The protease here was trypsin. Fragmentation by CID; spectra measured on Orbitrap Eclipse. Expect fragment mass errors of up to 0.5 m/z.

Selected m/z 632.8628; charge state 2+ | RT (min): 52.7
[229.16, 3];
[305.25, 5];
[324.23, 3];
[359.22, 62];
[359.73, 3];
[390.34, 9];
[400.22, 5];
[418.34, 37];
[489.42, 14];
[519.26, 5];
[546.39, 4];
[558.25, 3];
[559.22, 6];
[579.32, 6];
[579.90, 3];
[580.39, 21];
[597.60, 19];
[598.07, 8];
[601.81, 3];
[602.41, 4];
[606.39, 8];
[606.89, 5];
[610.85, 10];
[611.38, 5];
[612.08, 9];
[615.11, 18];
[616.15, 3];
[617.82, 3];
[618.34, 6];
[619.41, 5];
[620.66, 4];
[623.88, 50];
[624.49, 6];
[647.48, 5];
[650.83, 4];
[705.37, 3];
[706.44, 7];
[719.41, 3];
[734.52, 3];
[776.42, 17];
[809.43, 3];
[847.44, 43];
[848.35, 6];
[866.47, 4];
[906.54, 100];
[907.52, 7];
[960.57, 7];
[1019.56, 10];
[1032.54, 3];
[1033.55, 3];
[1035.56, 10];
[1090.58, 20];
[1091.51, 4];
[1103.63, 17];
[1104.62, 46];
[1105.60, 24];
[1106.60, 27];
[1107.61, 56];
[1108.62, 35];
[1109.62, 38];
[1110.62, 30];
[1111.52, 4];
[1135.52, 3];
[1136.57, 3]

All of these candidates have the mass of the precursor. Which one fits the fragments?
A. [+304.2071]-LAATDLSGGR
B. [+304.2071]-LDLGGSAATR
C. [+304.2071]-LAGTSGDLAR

C: [+304.2071]-LAGTSGDLAR.

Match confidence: 99%
Identified fragments: b_7 906.54, y_3 359.22, precursor-H2O²⁺ 623.88, y_9 847.44, b_1 418.34, b_9 1090.58, y_8 776.42, b_2 489.42, b_8 1019.56, a_1 390.34, b_7 13C 907.52, a_5 706.44, y_6 618.34, y_9 13C 848.35, b_4 647.48, b_3 546.39, b_9 13C 1091.51, b_5 734.52, y_2-NH3 229.16, y_7 719.41